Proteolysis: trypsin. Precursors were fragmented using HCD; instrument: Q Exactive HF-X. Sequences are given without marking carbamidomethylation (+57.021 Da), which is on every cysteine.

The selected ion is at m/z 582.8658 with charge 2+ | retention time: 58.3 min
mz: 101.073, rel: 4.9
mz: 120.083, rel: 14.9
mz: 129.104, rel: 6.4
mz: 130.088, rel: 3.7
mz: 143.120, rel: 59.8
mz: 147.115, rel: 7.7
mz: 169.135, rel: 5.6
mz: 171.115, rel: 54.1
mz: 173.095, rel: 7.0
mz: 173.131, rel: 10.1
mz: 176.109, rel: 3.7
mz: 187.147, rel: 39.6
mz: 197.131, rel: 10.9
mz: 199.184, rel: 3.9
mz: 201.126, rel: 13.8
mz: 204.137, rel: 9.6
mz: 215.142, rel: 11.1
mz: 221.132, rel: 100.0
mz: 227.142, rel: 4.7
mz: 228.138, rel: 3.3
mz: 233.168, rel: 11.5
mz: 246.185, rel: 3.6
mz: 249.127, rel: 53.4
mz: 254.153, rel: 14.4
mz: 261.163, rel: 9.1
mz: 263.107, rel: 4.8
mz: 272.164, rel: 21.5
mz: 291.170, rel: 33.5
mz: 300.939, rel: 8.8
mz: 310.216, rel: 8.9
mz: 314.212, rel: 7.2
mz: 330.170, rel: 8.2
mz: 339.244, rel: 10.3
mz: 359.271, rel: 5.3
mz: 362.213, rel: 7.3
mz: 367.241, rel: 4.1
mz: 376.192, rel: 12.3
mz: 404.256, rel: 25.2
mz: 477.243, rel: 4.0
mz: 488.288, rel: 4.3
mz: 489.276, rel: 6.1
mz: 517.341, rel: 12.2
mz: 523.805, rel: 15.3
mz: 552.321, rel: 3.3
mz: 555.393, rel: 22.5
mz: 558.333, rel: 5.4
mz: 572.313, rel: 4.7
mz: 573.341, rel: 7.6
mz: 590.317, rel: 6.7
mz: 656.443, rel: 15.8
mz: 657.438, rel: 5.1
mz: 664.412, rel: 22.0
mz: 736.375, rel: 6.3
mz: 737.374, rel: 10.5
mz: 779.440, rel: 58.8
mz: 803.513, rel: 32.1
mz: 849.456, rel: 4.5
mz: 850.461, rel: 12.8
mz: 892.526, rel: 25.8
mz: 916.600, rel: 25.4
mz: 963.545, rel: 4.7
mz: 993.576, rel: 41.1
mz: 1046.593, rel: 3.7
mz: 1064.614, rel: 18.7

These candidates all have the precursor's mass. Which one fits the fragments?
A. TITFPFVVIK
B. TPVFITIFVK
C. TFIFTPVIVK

TFIFTPVIVK, choice C.

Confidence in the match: 99%
Assigned peaks:
  147.115 y1
  246.185 y2
  359.271 y3
  555.393 y5
  656.443 y6
  803.513 y7
  916.600 y8
  249.127 b2
  362.213 b3
  129.104 y1-H2O
  130.088 y1-NH3
  221.132 a2
  310.216 PVI internal
  120.083 immonium F
Probable second peptide in the scan: VATLDFLLSGK (2+, m/z 582.35): b2 171.115, y2 204.137, b3 272.164, y3 291.170, y4 404.256, y5 517.341, y6 664.412, y7 779.440, y8 892.526, y9 993.576, y10 1064.614